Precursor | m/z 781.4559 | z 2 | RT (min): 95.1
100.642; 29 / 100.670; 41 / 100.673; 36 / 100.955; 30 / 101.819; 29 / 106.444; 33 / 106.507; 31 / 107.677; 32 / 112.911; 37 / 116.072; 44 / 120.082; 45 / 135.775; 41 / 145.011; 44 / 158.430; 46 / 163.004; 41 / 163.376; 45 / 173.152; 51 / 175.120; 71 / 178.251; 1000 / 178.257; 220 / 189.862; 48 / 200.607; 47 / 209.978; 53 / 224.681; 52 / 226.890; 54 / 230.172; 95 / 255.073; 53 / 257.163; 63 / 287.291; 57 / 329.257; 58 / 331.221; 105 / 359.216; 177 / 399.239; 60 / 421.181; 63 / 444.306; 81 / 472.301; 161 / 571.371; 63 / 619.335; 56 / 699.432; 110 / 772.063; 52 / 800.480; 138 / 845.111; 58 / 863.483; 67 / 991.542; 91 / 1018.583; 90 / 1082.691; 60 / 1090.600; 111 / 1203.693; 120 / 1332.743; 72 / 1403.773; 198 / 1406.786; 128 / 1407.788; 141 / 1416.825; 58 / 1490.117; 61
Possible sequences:
  (+229.16)-ELVQTFAQAAVR (0.99)
Chemical formula: C67[13C]4H117N18[15N]O20
Calculated mass: 1560.8827 Da
Precursor error: +9.3 ppm
Intensity explained: 32%
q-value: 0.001
Organism: Desulfitobacterium hafniense
Neutral mass: 1560.897 Da
Ions assigned:
* 359.216 = b1
* 472.301 = b2
* 800.480 = b5
* 1203.693 = y11
* 699.432 = b4
* 331.221 = a1
* 230.172 = cleaved tag
* 991.542 = y9
* 1018.583 = b7
* 444.306 = a2
* 175.120 = y1
* 863.483 = y8
* 571.371 = b3
* 257.163 = y2-NH3
* 399.239 = y4-NH3
* 120.082 = imm. F

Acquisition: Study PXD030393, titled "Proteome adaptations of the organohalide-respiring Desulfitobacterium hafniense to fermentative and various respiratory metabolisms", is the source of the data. The sample under study is from Desulfitobacterium hafniense DCB-2. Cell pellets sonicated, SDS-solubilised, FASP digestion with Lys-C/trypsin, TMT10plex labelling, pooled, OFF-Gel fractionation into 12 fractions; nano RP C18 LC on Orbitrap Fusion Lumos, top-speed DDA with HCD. Sample details: strain: DCB-2; material: cells; extract: OFF-Gel peptide fraction; fraction: 08. Enzyme: trypsin. How were the spectra acquired? On Orbitrap Fusion Lumos, using HCD.